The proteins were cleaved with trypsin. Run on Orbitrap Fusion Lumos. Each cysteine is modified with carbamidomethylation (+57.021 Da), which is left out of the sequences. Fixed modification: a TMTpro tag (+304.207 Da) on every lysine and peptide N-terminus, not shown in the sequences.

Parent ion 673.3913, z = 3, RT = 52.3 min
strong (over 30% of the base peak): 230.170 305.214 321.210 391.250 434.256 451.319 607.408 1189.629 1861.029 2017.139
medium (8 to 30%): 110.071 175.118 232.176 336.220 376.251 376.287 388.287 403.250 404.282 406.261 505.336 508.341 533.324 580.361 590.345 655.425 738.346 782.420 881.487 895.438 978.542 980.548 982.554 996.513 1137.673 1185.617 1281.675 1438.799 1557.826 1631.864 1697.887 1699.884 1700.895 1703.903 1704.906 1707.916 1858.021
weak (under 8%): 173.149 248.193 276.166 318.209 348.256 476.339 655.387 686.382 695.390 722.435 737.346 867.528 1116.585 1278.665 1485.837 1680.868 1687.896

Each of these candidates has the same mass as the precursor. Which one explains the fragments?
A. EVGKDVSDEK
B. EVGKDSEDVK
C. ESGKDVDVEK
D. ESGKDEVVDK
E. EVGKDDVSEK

Answer A: EVGKDVSDEK.

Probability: 99%
Marked peaks:
451.319  y1
305.214  intact tag
434.256  b1
580.361  y2
1137.673  b5
533.324  b2
782.420  y4
881.487  y5
1438.799  b8
406.261  a1
996.513  y6
590.345  b3
1485.837  y8
695.390  y3